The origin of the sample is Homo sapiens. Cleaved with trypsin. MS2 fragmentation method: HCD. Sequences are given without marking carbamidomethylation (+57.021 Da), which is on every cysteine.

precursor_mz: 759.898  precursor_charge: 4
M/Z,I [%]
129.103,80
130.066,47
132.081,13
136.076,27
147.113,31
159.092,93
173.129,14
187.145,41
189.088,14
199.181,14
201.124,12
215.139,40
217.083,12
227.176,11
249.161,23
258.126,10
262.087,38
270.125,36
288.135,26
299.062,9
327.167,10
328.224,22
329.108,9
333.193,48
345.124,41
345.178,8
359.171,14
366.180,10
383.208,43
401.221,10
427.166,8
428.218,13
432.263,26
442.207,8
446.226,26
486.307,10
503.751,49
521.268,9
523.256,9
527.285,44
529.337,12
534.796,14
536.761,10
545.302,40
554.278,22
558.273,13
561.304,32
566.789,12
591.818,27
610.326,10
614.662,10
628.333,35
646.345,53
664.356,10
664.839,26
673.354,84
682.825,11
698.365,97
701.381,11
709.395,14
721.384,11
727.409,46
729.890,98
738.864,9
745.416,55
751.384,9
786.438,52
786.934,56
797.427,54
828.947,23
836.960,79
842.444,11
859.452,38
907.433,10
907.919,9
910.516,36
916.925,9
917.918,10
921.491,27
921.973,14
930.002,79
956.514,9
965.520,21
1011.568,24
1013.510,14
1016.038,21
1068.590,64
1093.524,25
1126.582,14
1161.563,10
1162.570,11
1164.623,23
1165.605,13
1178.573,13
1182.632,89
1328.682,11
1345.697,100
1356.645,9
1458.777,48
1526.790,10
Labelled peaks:
129.10  y1-H2O
136.08  Imm-Y
147.11  y1
159.09  Imm-W
173.13  internal-TV-CO
187.15  internal-TI-CO
189.09  a2
199.18  internal-II-CO
201.12  internal-TV
215.14  internal-TI
217.08  b2
227.18  internal-II
258.13  internal-AW
262.09  internal-NM[Oxidation]
270.13  internal-WT-H2O
288.14  internal-WT
327.17  b3-H2O
328.22  internal-TII
333.19  y2
345.18  b3
359.17  internal-TAW
366.18  internal-VHE
383.21  internal-WTI-H2O
401.22  internal-WTI
428.22  b4-H2O
432.26  y3
446.23  b4
503.75  b9(2+)
527.29  b5-H2O
534.80  y9(2+)
545.30  b5
554.28  b10(2+)
561.30  y4
591.82  y10(2+)
628.33  b6-H2O
646.35  b6
664.36  y11-H2O(2+)
664.84  y11-NH3(2+)
673.35  y11(2+)
682.83  b12(2+)
698.37  y5
721.38  y12-NH3(2+)
727.41  b7-H2O
729.89  y12(2+)
745.42  b7
786.44  y13(2+)
786.93  y13(2+)+i
797.43  y6
836.96  y14(2+)
859.45  b8
910.52  y7
921.49  y15-NH3(2+)
930.00  y15(2+)
956.51  y16-H2O(2+)
965.52  y16(2+)
1011.57  y8
1013.51  b18(2+)
1016.04  y17(2+)
1068.59  y9
1161.56  b11-NH3
1162.57  b11-NH3+i
1164.62  y10-H2O
1165.61  y10-NH3
1178.57  b11
1182.63  y10
1328.68  y11-NH3
1345.70  y11
1458.78  y12
ID: DTKTVTVNM[Oxidation]TAWTIIYNGTLVHEVWK - 99%
Modified residues: oxidation on M9; Chemical formula: C138H214N34O41S; Theoretical neutral mass: 3035.5426 Da; Share of listed intensity explained: 84%; Bonds covered: 24 of 25; From protein: Protein-glutamine gamma-glutamyltransferase E (TGM3, Q08188); Taxon: Homo sapiens; Precursor neutral mass: 3035.563 Da; Stretches of unproven order: D1-T2